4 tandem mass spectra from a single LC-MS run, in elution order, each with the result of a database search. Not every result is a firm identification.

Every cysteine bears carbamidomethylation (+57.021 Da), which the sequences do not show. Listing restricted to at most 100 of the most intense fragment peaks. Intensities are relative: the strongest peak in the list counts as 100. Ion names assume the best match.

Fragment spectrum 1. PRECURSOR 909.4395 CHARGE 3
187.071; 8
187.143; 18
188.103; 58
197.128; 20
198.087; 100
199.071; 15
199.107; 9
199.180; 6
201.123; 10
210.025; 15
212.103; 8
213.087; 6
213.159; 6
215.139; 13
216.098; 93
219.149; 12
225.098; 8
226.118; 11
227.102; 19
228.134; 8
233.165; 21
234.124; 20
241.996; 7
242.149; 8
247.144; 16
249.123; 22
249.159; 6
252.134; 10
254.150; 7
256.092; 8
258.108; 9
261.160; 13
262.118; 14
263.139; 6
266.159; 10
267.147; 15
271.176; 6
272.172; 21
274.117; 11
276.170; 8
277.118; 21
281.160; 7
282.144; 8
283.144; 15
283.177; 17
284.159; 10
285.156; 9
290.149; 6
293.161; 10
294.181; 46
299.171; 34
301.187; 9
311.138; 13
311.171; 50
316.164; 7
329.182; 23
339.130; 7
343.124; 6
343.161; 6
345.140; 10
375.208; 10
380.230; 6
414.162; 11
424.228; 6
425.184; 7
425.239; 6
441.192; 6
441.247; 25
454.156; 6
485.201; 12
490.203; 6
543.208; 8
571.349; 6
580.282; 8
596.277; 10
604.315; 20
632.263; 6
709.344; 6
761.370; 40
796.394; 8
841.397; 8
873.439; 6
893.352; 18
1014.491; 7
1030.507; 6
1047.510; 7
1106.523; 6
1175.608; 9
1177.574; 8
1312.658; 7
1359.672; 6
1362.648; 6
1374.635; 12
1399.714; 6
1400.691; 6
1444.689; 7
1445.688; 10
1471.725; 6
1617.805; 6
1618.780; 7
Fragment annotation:
- 294.181: y2
- 441.247: y3
- 604.315: y4
- 1047.510: y8
- 1175.608: y9
- 1312.658: y10
- 1399.714: y11
- 1617.805: y13
- 216.098: b2
- 329.182: b3
- 276.170: y2-H2O
- 424.228: y3-NH3
- 198.087: b2-H2O
- 199.071: b2-NH3
- 311.171: b3-H2O
- 188.103: a2
- 301.187: a3
- 1362.648: p++
- 258.108: int DAA
- 290.149: int AAF
- 343.161: int NEV
- 345.140: int TNE
Peptide: NTIFESGTDAAFASHKTNEVYFFK with an M+2 precursor
Estimated confidence: 90%
Alternatives: nothing close

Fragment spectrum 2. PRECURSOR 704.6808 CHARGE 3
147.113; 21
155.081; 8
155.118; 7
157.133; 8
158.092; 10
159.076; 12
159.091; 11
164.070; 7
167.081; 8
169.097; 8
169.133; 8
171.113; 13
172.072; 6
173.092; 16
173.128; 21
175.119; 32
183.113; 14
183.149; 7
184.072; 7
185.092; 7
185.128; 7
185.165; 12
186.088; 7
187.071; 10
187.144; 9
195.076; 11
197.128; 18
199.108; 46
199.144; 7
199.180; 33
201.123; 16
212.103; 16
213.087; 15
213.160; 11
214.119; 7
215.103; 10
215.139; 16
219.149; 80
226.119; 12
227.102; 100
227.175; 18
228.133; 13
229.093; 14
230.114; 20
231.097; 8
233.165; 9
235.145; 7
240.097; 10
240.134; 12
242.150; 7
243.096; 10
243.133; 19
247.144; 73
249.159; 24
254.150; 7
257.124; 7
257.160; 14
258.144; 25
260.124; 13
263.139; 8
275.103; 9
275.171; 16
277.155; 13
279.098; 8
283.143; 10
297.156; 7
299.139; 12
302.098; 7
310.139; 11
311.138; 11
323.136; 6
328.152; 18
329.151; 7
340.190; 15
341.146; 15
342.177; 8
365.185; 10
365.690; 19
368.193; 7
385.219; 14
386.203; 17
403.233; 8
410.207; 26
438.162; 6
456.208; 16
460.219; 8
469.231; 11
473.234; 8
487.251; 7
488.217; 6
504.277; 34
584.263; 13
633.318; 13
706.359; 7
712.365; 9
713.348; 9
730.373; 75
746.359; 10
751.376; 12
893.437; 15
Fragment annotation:
- 147.113: y1
- 275.171: y2
- 403.233: y3
- 504.277: y4
- 633.318: y5
- 730.373: y6
- 365.690: y6++
- 247.144: b2
- 410.207: b3
- 751.376: b7
- 257.160: y2-H2O
- 258.144: y2-NH3
- 385.219: y3-H2O
- 386.203: y3-NH3
- 487.251: y4-NH3
- 712.365: y6-H2O
- 713.348: y6-NH3
- 219.149: a2
- 228.133: int LGG
- 229.093: int GGN
- 310.139: int PET-H2O
- 328.152: int PET
- 342.177: int LGGN
- 456.208: int PETQ
- 584.263: int PETQQ
Peptide: VFYLGGNP[+15.9949]EIEFPETQQK
Estimated confidence: 35%
Alternatives: something else (65%)

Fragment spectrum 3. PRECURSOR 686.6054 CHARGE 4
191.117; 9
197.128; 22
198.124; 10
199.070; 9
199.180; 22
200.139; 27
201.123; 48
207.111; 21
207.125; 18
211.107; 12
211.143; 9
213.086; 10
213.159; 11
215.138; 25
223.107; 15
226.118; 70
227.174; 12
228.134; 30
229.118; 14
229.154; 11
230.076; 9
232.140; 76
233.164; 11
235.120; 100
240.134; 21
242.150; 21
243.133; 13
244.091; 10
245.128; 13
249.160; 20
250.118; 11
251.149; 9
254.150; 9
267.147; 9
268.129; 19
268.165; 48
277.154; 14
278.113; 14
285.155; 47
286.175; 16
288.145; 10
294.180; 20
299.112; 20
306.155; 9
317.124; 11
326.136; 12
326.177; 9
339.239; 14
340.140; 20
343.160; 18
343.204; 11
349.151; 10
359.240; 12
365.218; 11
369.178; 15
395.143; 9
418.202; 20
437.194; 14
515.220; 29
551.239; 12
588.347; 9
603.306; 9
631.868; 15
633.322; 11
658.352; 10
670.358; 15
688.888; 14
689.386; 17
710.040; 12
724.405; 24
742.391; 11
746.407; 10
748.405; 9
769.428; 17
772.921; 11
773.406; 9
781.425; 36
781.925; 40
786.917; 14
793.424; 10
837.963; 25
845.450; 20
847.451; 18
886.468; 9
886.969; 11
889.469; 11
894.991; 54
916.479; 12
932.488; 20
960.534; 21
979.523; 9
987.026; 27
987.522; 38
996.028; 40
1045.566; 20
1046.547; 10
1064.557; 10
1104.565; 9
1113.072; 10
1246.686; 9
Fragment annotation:
- 232.140: y2
- 418.202: y4
- 588.347: y10++
- 631.868: y11++
- 688.888: y12++
- 724.405: y13++
- 781.425: y14++
- 837.963: y15++
- 894.991: y16++
- 996.028: y17++
- 1064.557: y18++
- 710.040: y18+++
- 1113.072: y19++
- 742.391: y19+++
- 285.155: b3
- 670.358: y6-NH3
- 769.428: y7-NH3
- 932.488: y8-NH3
- 1045.566: y9-NH3
- 772.921: y14-NH3++
- 886.468: y16-NH3++
- 987.026: y17-H2O++
- 987.522: y17-NH3++
- 1104.565: y19-NH3++
- 267.147: b3-H2O
- 268.129: b3-NH3
- 244.091: int GEG
- 306.155: int APH
- 437.194: int PHW[+15.9949]
- 551.239: int PHW[+15.9949]N
- 689.386: y12++ isotope
- 781.925: y14++ isotope
- 886.969: y16-NH3++ isotope
Peptide: NGIYAPHW[+15.9949]NINANSLLYVIRGEGR
Estimated confidence: 90%
Alternatives: nothing close

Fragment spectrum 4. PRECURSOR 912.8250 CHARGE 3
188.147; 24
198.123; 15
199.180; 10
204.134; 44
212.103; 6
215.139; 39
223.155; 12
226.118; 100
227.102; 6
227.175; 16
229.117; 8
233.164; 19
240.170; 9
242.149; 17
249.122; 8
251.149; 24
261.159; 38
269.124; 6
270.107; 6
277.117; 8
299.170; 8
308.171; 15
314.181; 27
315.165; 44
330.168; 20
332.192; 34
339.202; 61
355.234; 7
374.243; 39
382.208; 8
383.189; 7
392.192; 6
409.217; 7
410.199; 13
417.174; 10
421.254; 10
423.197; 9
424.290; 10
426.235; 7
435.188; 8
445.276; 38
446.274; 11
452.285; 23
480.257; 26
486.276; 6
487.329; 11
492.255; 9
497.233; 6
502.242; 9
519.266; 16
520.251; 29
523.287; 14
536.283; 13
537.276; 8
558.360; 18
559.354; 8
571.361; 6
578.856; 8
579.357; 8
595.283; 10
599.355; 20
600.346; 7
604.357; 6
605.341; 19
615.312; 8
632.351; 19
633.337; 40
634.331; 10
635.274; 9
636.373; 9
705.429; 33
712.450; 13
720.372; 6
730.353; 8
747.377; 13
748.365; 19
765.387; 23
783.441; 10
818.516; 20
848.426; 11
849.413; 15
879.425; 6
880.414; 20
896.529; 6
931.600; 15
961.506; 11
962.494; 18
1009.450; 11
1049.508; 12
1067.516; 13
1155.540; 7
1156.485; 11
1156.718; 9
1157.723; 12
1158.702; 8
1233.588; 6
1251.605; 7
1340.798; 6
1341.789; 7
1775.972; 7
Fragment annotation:
- 204.134: y2
- 332.192: y3
- 445.276: y4
- 558.360: y5
- 705.429: y6
- 818.516: y7
- 931.600: y8
- 1156.718: y10
- 578.856: y10++
- 1340.798: y12
- 215.139: b2
- 330.168: b3
- 849.413: b8
- 962.494: b9
- 747.377: b14++
- 314.181: y3-H2O
- 315.165: y3-NH3
- 270.107: int PN[+0.9840]G
- 299.170: int IQG
- 308.171: int GLH
- 339.202: int PQL
- 355.234: int QLI
- 374.243: int LIF
- 383.189: int PN[+0.9840]GL
- 421.254: int GLHL
- 423.197: int N[+0.9840]GLH
- 426.235: int SPQL
- 435.188: int PSYS
- 452.285: int PQLI
- 487.329: int LIFI
- 520.251: int PN[+0.9840]GLH
- 523.287: int PSPQL
- 599.355: int PQLIF
- 633.337: int PN[+0.9840]GLHL
- 636.373: int PSPQLI
- 579.357: y10++ isotope
- 1157.723: y10 isotope
Peptide: TIDPN[+0.9840]GLHLPSYSPSPQLIFIIQGK
Estimated confidence: 85%
Alternatives: something else (15%)

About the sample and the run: Proteolytic enzyme: trypsin. The fragmentation method was HCD.